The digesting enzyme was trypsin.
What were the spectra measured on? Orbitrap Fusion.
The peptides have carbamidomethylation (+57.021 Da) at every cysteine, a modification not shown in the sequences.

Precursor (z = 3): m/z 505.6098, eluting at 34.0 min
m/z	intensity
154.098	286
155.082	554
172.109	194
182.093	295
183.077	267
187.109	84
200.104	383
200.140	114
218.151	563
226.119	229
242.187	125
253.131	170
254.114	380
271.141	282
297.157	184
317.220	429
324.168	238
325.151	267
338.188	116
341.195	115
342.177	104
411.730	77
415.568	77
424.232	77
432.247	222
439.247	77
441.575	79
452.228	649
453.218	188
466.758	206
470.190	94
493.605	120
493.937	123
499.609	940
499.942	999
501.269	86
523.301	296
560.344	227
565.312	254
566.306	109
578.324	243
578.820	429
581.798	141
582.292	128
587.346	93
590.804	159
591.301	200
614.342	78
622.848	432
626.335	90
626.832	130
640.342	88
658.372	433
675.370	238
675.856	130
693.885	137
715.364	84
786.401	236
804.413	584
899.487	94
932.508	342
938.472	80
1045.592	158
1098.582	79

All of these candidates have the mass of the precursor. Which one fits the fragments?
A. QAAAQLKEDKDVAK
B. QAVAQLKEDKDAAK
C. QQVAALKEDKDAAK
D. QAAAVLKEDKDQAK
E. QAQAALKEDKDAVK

Candidate A. Series b and y, matched ions: 17 for A, 5 for B, 3 for C, 7 for D and 13 for E.

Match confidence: almost certain, 99%
Fragment matches: 218.151: y2, 317.220: y3, 432.247: y4, 560.344: y5, 675.370: y6, 338.188: y6²⁺, 804.413: y7, 932.508: y8, 466.758: y8²⁺, 1045.592: y9, 523.301: y9²⁺, 622.848: y11²⁺, 415.568: y11³⁺, 658.372: y12²⁺, 439.247: y12³⁺, 693.885: y13²⁺, 200.104: b2, 271.141: b3, 342.177: b4, 200.140: y2-H2O, 786.401: y7-H2O, 578.324: y10-H2O²⁺, 578.820: y10-NH3²⁺, 182.093: b2-H2O, 183.077: b2-NH3, 253.131: b3-H2O, 254.114: b3-NH3, 324.168: b4-H2O, 325.151: b4-NH3, 452.228: b5-H2O, 565.312: b6-H2O, 411.730: b8-H2O²⁺, 590.804: b11-H2O²⁺, 591.301: b11-NH3²⁺, 640.342: b12-H2O²⁺, 675.856: b13-H2O²⁺, 172.109: a2, 499.609: precursor-H2O³⁺, 499.942: precursor-NH3³⁺, 242.187: int LK, 501.269: int KEDK